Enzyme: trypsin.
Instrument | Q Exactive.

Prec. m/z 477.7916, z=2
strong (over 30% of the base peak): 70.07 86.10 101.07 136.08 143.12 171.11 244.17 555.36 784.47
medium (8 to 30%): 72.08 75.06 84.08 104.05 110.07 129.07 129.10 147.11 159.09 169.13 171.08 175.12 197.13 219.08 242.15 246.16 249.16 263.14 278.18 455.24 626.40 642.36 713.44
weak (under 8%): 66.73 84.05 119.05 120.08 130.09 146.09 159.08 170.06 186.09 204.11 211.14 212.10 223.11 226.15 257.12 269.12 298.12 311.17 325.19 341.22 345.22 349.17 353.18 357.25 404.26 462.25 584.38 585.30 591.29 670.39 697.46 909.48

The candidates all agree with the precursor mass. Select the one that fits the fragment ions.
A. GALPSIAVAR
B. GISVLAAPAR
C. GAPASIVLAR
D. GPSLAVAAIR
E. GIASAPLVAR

E

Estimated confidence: 0.99
Interpreted peaks: {"Imm-P": 70.07, "Imm-V": 72.08, "Imm-L/I": 86.10, "a2": 143.12, "internal-AS": 159.08, "b2": 171.11, "y1": 175.12, "internal-PL": 211.14, "b3": 242.15, "y2": 246.16, "y5²⁺": 278.18, "b4-H2O": 311.17, "y3": 345.22, "y5": 555.36, "y6": 626.40, "y7": 713.44, "y8": 784.47}